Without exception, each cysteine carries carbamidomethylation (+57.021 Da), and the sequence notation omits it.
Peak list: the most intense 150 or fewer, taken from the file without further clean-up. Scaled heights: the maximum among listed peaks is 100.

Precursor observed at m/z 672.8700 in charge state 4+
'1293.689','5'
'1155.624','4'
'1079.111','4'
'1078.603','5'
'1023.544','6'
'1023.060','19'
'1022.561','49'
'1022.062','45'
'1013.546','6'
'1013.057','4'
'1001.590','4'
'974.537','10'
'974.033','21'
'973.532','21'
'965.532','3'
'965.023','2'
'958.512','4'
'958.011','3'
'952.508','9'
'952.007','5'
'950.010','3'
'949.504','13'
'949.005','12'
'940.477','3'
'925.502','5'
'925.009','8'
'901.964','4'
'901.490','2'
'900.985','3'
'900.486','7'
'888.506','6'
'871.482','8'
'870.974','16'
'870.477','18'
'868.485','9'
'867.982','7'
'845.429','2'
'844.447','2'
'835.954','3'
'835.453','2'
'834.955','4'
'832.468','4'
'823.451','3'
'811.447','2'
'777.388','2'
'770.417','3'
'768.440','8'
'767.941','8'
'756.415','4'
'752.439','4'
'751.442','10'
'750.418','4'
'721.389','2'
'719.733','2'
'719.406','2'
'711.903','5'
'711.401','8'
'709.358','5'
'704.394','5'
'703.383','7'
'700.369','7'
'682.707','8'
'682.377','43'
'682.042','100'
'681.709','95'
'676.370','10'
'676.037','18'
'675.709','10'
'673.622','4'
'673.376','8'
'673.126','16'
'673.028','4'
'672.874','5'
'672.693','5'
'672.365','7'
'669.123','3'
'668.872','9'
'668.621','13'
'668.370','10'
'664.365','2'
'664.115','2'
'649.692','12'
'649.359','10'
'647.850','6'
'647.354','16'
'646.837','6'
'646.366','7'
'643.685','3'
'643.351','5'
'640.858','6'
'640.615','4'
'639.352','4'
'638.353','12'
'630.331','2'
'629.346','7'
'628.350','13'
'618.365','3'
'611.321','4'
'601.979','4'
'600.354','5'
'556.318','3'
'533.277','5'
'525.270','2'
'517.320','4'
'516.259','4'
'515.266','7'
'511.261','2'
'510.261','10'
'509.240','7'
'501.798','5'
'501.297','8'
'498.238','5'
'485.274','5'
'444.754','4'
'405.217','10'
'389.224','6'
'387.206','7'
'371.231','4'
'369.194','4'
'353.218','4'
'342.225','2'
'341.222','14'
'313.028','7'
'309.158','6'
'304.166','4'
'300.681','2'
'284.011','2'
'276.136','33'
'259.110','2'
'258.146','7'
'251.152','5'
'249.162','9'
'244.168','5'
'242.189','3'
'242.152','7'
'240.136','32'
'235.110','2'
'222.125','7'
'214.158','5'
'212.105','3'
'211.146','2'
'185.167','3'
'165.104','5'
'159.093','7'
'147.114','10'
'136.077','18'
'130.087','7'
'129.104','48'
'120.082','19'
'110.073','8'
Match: EKFQIPPNAELKYELHLKSFEK
Conf.: 99%
PTMs: none | Chemical formula: C126H194N30O35 | Calculated mass: 2687.4323 Da | Share of listed intensity explained: 72% | Source protein: Peptidyl-prolyl cis-trans isomerase FKBP4 (FKBP4, Q02790) | Position in protein: 233-254 | Neutral mass: 2687.451 Da | Residues the ladder does not order: Y13-E14, S19-E21
Labelled peaks:
| m/z | ion |
|---|---|
| 147.114 | y(1) |
| 510.261 | y(4) |
| 638.353 | y(5) |
| 751.442 | y(6) |
| 251.152 | y(6)^3+ |
| 888.506 | y(7) |
| 444.754 | y(7)^2+ |
| 1001.590 | y(8) |
| 501.297 | y(8)^2+ |
| 1293.689 | y(10) |
| 647.354 | y(10)^2+ |
| 711.401 | y(11)^2+ |
| 767.941 | y(12)^2+ |
| 832.468 | y(13)^2+ |
| 867.982 | y(14)^2+ |
| 925.009 | y(15)^2+ |
| 973.532 | y(16)^2+ |
| 649.359 | y(16)^3+ |
| 1022.062 | y(17)^2+ |
| 681.709 | y(17)^3+ |
| 1078.603 | y(18)^2+ |
| 719.406 | y(18)^3+ |
| 640.615 | y(21)^4+ |
| 258.146 | b(2) |
| 405.217 | b(3) |
| 533.277 | b(4) |
| 646.366 | b(5) |
| 129.104 | y(1)-H2O |
| 130.087 | y(1)-NH3 |
| 1013.057 | y(17)-H2O^2+ |
| 1013.546 | y(17)-NH3^2+ |
| 240.136 | b(2)-H2O |
| 387.206 | b(3)-H2O |
| 515.266 | b(4)-H2O |
| 628.350 | b(5)-H2O |
| 823.451 | b(7)-NH3 |
| 618.365 | a(5) |
| 668.370 | p-H2O^4+ |
| 668.621 | p-NH3^4+ |
| 672.874 | p^4+ |
| 211.146 | IP internal |
| 212.105 | PN internal |
| 214.158 | QI-CO internal |
| 235.110 | SF internal |
| 242.152 | QI internal |
| 242.189 | LK internal |
| 276.136 | FQ internal |
| 309.158 | PPN internal |
| 371.231 | ELK internal |
| 389.224 | FQI internal |
| 509.240 | PPNAE internal |
| 517.320 | KFQI internal |
| 525.270 | PNAEL internal |
| 110.073 | imm H |
| 120.082 | imm F |
| 136.077 | imm Y |
| 501.798 | y(8)^2+ isotope |
| 511.261 | y(4) isotope |
| 639.352 | y(5) isotope |
| 647.850 | y(10)^2+ isotope |
| 649.692 | y(16)^3+ isotope |
| 668.872 | p-NH3^4+ isotope |
| 669.123 | p-NH3^4+ 2nd isotope |
| 673.126 | p^4+ isotope |
| 673.376 | p^4+ 2nd isotope |
| 673.622 | p^4+ 3rd isotope |
| 682.042 | y(17)^3+ isotope |
| 682.377 | y(17)^3+ 2nd isotope |
| 682.707 | y(17)^3+ 3rd isotope |
| 711.903 | y(11)^2+ isotope |
| 719.733 | y(18)^3+ isotope |
| 752.439 | y(6) isotope |
| 768.440 | y(12)^2+ isotope |
| 868.485 | y(14)^2+ isotope |
| 925.502 | y(15)^2+ isotope |
| 974.033 | y(16)^2+ isotope |
| 974.537 | y(16)^2+ 2nd isotope |
| 1022.561 | y(17)^2+ isotope |
| 1023.060 | y(17)^2+ 2nd isotope |
| 1079.111 | y(18)^2+ isotope |

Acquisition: Species sampled: Homo sapiens. Protein digestion was performed with trypsin. Fragment ions were generated by HCD.